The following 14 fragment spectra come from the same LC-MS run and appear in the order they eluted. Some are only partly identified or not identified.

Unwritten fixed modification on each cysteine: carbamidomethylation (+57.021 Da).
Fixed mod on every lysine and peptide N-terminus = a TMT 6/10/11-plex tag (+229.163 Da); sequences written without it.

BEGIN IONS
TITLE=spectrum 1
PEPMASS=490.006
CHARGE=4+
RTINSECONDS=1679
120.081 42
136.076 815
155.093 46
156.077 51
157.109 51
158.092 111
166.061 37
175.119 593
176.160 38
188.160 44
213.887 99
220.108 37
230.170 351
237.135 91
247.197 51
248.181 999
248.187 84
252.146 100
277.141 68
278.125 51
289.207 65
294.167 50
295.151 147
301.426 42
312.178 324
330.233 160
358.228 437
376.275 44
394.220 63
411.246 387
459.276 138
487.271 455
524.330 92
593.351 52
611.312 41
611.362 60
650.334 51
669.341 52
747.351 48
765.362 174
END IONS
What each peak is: 175.119 is y(1), 312.178 is y(2), 411.246 is y(3), 358.228 is b(1), 487.271 is b(2), 157.109 is y(1)-H2O, 158.092 is y(1)-NH3, 294.167 is y(2)-H2O, 295.151 is y(2)-NH3, 394.220 is y(3)-NH3, 330.233 is a(1), 459.276 is a(2), 237.135 is int VH, 230.170 is tag ion
Matches:
- QEWDNTVNDLTVHR picked at isotope +1, weak, 50%

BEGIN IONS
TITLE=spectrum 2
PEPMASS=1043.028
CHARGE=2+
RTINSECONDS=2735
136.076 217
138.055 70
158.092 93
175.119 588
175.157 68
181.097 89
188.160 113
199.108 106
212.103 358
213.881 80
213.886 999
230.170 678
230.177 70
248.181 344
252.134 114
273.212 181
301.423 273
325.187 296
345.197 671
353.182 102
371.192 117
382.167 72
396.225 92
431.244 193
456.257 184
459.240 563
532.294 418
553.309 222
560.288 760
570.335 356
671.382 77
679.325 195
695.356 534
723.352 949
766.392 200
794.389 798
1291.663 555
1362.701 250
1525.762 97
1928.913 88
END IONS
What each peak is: 175.119 is y(1), 570.335 is y(5), 671.382 is y(6), 1291.663 is y(12), 1362.701 is y(13), 1525.762 is y(14), 345.197 is b(1), 459.240 is b(2), 560.288 is b(3), 723.352 is b(4), 794.389 is b(5), 158.092 is y(1)-NH3, 456.257 is y(4)-NH3, 553.309 is y(5)-NH3, 431.244 is a(2), 532.294 is a(3), 695.356 is a(4), 766.392 is a(5), 181.097 is int PT-H2O, 199.108 is int PT, 212.103 is int PN, 325.187 is int PNL, 371.192 is int PTAT, 396.225 is int PNLA, 136.076 is immonium Y, 230.170 is tag ion
Matches:
- N[Deamidated]NTYAPTATSYTPNLAR, very strong, 98%
Matched intensity: 77% | From protein: Gamma-aminobutyric acid receptor subunit alpha-1 (Gabra1, P62812) | Position in protein: 364-380

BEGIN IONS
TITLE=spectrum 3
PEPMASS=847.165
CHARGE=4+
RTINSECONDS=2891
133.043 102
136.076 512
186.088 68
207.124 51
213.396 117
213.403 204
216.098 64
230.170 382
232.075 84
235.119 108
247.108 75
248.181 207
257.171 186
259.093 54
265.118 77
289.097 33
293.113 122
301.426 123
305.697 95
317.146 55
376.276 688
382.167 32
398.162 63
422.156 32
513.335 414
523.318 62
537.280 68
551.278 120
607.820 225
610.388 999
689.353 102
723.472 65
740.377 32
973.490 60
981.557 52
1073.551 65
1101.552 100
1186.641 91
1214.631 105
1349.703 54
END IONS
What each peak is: 376.276 is y(1), 513.335 is y(2), 257.171 is y(2)++, 610.388 is y(3), 305.697 is y(3)++, 723.472 is y(4), 981.557 is y(6), 973.490 is b(7), 1101.552 is b(8), 551.278 is b(8)++, 1214.631 is b(9), 607.820 is b(9)++, 689.353 is b(10)++, 1073.551 is a(8), 1186.641 is a(9), 186.088 is int GQ, 207.124 is int PH-CO, 216.098 is int SQ, 232.075 is int CA, 235.119 is int PH, 247.108 is int YT-H2O, 259.093 is int EE, 265.118 is int YT, 289.097 is int CAG, 293.113 is int YE, 317.146 is int TTN, 422.156 is int YEE, 133.043 is immonium C(cam), 136.076 is immonium Y, 230.170 is tag ion
Matches:
- AREENGSQLYTTNMCAGQYEELPHK picked at isotope +1, moderate, 75%
- AREENGSQLYTTN[Deamidated]MCAGQYEELPHK, very weak, 10%
A deamidated peptide is hard to tell from a heavier isotope of the unmodified one.
From protein: Metabotropic glycine receptor (Gpr158, Q8C419) | Position in protein: 1093-1117

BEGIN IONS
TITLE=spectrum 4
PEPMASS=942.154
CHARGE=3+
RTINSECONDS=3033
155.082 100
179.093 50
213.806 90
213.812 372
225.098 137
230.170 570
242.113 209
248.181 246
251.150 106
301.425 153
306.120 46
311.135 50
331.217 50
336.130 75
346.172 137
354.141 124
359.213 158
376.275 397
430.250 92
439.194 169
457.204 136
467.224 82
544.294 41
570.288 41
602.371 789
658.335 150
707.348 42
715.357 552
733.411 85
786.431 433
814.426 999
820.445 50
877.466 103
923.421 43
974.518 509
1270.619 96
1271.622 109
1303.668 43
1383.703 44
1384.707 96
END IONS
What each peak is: 376.275 is y(1), 602.371 is y(3), 733.411 is y(4), 820.445 is y(5), 877.466 is y(6), 974.518 is y(7), 1303.668 is y(10), 359.213 is b(1), 430.250 is b(2), 544.294 is b(4), 658.335 is b(5), 715.357 is b(6), 814.426 is b(7), 1270.619 is b(12), 1383.703 is b(13), 331.217 is a(1), 786.431 is a(7), 155.082 is int PG, 225.098 is int HS, 242.113 is int PGS, 251.150 is int LH, 336.130 is int HSE-H2O, 354.141 is int HSE, 457.204 is int PGSSQ, 467.224 is int LHSE, 570.288 is int PGSSQL, 230.170 is tag ion, 1271.622 is b(12) iso1, 1384.707 is b(13) iso1
Matches:
- EAGGNGVPGSSQLHSELPGSMPEK picked at isotope +1, very strong, 99%
Matched intensity: 82% | From protein: Reticulon-3 (Rtn3, Q9ES97) | Position in protein: 410-433

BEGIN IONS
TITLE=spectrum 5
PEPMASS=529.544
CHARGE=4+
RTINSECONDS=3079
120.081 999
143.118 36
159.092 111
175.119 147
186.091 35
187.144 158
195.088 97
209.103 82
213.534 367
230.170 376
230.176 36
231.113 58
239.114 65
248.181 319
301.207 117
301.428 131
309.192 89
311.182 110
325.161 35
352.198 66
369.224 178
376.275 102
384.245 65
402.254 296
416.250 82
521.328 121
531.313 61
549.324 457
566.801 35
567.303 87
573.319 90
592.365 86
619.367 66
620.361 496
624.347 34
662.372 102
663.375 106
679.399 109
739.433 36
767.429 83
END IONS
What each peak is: 175.119 is y(1), 369.224 is y(3), 679.399 is y(6), 566.801 is y(11)++, 301.207 is b(1), 402.254 is b(2), 549.324 is b(3), 620.361 is b(4), 767.429 is b(5), 352.198 is y(3)-NH3, 662.372 is y(6)-NH3, 384.245 is b(2)-H2O, 531.313 is b(3)-H2O, 521.328 is a(3), 592.365 is a(4), 739.433 is a(5), 209.103 is int AH, 239.114 is int HT, 311.182 is int PGR, 120.081 is immonium F, 230.170 is tag ion, 567.303 is y(11)++ iso1, 663.375 is y(6)-NH3 iso1
Matches:
- ATFAFTLGSAHTPGRPPR picked at isotope +2, very strong, 99%
Matched intensity: 70% | From protein: Myotubularin-related protein 5 (Sbf1, Q6ZPE2) | Position in protein: 1022-1039

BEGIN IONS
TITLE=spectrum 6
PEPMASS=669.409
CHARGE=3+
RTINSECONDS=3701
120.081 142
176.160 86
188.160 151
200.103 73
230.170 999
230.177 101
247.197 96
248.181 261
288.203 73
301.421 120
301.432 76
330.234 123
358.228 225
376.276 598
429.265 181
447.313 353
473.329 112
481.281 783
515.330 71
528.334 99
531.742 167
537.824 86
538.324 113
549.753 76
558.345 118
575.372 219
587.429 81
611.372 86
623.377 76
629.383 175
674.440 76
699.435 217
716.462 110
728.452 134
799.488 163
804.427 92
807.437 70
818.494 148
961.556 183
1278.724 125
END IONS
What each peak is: 376.276 is y(1), 447.313 is y(2), 575.372 is y(3), 674.440 is y(4), 818.494 is y(6), 587.429 is b(1), 961.556 is b(5), 481.281 is b(5)++, 537.824 is b(6)++, 558.345 is y(3)-NH3, 230.170 is tag ion, 538.324 is b(6)++ iso1
Matches:
- KMGADLLGSVQAK picked at isotope +1, very strong, 99%
Matched intensity: 52%

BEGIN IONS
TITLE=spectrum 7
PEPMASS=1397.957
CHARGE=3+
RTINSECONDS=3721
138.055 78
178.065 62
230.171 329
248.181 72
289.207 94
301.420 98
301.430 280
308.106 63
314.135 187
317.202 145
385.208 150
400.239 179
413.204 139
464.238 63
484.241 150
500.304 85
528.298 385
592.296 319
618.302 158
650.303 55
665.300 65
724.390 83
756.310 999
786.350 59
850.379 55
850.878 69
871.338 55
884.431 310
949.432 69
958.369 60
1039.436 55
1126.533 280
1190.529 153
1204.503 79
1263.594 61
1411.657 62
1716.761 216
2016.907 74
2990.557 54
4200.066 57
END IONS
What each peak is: 756.310 is y(6), 871.338 is y(7), 958.369 is y(8), 1204.503 is y(10), 1716.761 is y(16), 317.202 is b(1), 464.238 is b(2), 592.296 is b(3), 1190.529 is b(9), 1039.436 is y(9)-H2O, 850.379 is y(16)-NH3++, 400.239 is b(2)-CH4SO, 528.298 is b(3)-CH4SO, 884.431 is b(7)-CH4SO, 1126.533 is b(9)-CH4SO, 1263.594 is b(10)-CH4SO, 289.207 is a(1), 314.135 is int PTD, 385.208 is int DVAV, 413.204 is int PTDV, 484.241 is int PTDVA, 230.171 is tag ion, 850.878 is y(16)-NH3++ iso1
Matches:
- SM[Oxidation]QPGSDQNHFCQPTDVAVEPSTGAVFVSDGYCNSR picked at isotope +2, strong, 85%
Matched intensity: 75% | From protein: Peptidyl-glycine alpha-amidating monooxygenase (Pam, P97467) | Position in protein: 623-658

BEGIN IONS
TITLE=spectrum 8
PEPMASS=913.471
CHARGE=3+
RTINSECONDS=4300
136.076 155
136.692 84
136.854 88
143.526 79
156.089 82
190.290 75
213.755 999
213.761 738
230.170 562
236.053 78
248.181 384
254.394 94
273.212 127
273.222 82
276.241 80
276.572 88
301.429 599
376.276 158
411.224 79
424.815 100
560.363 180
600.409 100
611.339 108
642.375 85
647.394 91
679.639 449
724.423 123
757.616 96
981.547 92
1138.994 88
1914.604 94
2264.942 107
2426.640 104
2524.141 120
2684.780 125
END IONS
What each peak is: 376.276 is y(1), 560.363 is y(3), 647.394 is y(4), 611.339 is b(3), 724.423 is b(4), 273.212 is a(1), 136.076 is immonium Y, 230.170 is tag ion
Matches:
- AYFLDGTSSVTVHSM[Oxidation]FTSPSK picked at isotope +2, strong, 90%
Matched intensity: 22% | From protein: CD109 antigen (Cd109, Q8R422) | Position in protein: 447-467

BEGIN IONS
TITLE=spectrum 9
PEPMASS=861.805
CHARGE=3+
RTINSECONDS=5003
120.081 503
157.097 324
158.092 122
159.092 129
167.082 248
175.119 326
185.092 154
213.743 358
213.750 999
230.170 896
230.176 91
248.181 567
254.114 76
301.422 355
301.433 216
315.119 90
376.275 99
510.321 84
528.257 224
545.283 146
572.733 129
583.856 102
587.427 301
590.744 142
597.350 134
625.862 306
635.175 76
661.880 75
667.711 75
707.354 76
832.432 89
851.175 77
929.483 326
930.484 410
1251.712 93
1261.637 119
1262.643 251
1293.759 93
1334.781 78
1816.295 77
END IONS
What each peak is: 175.119 is y(1), 545.283 is y(4), 832.432 is y(7), 929.483 is y(8), 587.427 is b(1), 597.350 is b(7)++, 625.862 is b(8)++, 158.092 is y(1)-NH3, 528.257 is y(4)-NH3, 120.081 is immonium F, 159.092 is immonium W, 230.170 is tag ion, 930.484 is y(8) iso1
Matches:
- KTPSSSFGAPSFPSSLPSWR picked at isotope +2, strong, 90%
Matched intensity: 43% | From protein: Zinc finger CCCH domain-containing protein 3 (Zc3h3, Q8CHP0) | Position in protein: 541-560

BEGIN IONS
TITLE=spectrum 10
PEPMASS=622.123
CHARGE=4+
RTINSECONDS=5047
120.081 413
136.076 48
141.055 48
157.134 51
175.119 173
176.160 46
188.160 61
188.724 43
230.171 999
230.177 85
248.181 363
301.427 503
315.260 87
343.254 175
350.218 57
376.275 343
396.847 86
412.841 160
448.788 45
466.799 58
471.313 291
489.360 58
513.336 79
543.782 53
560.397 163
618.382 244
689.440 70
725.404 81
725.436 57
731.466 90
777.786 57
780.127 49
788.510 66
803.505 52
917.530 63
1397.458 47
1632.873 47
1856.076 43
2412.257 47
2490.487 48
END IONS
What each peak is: 376.275 is y(1), 489.360 is y(2), 560.397 is y(3), 689.440 is y(4), 788.510 is y(5), 343.254 is b(1), 471.313 is b(2), 618.382 is b(3), 731.466 is b(4), 917.530 is b(6), 315.260 is a(1), 120.081 is immonium F, 230.171 is tag ion
Matches:
- LQFIADRCPPLRVEALK picked at isotope +1, very strong, 99%
Matched intensity: 55% | From protein: COP9 signalosome complex subunit 1 (Gps1, Q99LD4) | Position in protein: 44-60

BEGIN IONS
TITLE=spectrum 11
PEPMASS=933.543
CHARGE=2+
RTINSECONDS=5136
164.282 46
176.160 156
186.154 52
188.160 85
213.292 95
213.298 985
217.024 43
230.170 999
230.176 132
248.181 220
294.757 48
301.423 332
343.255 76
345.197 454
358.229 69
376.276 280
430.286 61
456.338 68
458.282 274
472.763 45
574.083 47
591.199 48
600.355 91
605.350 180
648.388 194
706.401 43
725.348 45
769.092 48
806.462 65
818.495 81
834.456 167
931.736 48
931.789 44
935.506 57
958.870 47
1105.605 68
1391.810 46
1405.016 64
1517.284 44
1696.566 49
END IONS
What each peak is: 376.276 is y(1), 648.388 is y(4), 818.495 is y(6), 345.197 is b(1), 458.282 is b(2), 605.350 is b(3), 706.401 is b(4), 834.456 is b(5), 935.506 is b(6), 1105.605 is b(8), 430.286 is a(2), 806.462 is a(5), 230.170 is tag ion
Matches:
- N[Deamidated]LFTQTLGLGSQK, very strong, 99%
Matched intensity: 49% | From protein: NAD-dependent protein deacetylase sirtuin-2 (Sirt2, Q8VDQ8) | Position in protein: 43-55

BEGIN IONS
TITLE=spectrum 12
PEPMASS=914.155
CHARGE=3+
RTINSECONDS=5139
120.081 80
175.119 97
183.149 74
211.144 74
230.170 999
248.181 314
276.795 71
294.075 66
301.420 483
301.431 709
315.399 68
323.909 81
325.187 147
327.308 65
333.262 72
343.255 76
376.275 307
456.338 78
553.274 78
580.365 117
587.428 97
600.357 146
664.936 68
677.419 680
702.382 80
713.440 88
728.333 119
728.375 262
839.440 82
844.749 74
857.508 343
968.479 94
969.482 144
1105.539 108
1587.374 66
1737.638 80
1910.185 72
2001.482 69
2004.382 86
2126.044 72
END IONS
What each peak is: 376.275 is y(1), 580.365 is y(3), 677.419 is y(4), 702.382 is b(4), 839.440 is b(5), 968.479 is b(6), 1105.539 is b(7), 553.274 is b(7)++, 857.508 is y(6)-CH4SO, 325.187 is int PLN, 120.081 is immonium F, 230.170 is tag ion, 969.482 is b(6) iso1
Matches:
- VVCNHEHYIPLNLPM[Oxidation]PFGK picked at isotope +1, weak, 55%
- VVCNHEHYIPLN[Deamidated]LPM[Oxidation]PFGK, very weak, 10%
- VVCNHEHYIPLNLP[Oxidation]MPFGK picked at isotope +1, very weak, 10%
- VVCNHEHYIP[Oxidation]LNLPMPFGK picked at isotope +1, very weak, 10%
From protein: Dedicator of cytokinesis protein 9 (Dock9, Q8BIK4) | Position in protein: 1080-1098

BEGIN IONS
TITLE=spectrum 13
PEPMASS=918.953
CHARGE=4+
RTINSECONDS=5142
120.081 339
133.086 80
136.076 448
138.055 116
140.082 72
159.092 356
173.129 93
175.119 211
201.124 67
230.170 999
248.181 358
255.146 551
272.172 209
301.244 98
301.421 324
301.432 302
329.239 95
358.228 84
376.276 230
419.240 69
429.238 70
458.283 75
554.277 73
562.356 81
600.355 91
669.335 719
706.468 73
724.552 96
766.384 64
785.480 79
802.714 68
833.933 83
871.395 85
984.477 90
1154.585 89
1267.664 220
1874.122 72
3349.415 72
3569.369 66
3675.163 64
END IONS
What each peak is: 175.119 is y(1), 272.172 is y(2), 419.240 is y(3), 669.335 is y(5), 871.395 is y(7), 984.477 is y(8), 1154.585 is y(10), 1267.664 is y(11), 833.933 is y(14)++, 329.239 is b(1), 458.283 is b(2), 429.238 is b(5)++, 255.146 is y(2)-NH3, 301.244 is a(1), 173.129 is int SL-CO, 201.124 is int SL, 120.081 is immonium F, 136.076 is immonium Y, 159.092 is immonium W, 230.170 is tag ion
Matches:
- VEQRDGSEASLEWSSDRQDIAVISDSYFPR picked at isotope +1, strong, 90%
Matched intensity: 67% | From protein: Laminin subunit gamma-1 (Lamc1, P02468) | Position in protein: 526-555

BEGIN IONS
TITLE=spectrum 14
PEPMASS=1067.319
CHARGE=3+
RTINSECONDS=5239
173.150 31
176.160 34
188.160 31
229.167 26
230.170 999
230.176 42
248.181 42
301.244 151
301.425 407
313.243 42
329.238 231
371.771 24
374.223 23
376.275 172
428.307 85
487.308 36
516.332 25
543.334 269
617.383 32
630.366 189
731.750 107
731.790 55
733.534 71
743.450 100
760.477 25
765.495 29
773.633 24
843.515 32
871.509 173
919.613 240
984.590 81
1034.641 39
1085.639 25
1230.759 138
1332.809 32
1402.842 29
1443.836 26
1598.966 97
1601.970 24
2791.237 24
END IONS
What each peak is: 376.275 is y(1), 733.534 is y(2), 919.613 is y(3), 1034.641 is y(4), 1230.759 is y(6), 1402.842 is y(8), 1598.966 is y(10), 329.238 is b(1), 428.307 is b(2), 543.334 is b(3), 630.366 is b(4), 743.450 is b(5), 871.509 is b(6), 984.590 is b(7), 1085.639 is b(8), 301.244 is a(1), 843.515 is a(6), 516.332 is int GTK, 617.383 is int TGTK, 230.170 is tag ion
Matches:
- VVDSLQLTGTKPVATPVDWKK picked at isotope +1, very strong, 99%
Matched intensity: 75% | From protein: Peroxiredoxin-6 (Prdx6, O08709) | Position in protein: 163-183

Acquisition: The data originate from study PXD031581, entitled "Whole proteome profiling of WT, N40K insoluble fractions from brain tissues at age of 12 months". Source organism: Mus musculus. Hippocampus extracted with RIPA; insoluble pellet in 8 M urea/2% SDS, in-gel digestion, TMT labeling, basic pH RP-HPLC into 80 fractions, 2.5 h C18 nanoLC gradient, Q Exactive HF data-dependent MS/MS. Experimental condition: run type: fraction series; material: hippocampus; time: 12 months of age; extract: RIPA-insoluble fraction (8 M urea, 2% SDS); tmt mix: wild type and N40K transgenic; fraction: 32. Proteins were proteolysed with trypsin. The peptide ions were fragmented by HCD; the mass spectrometer was Q Exactive HF.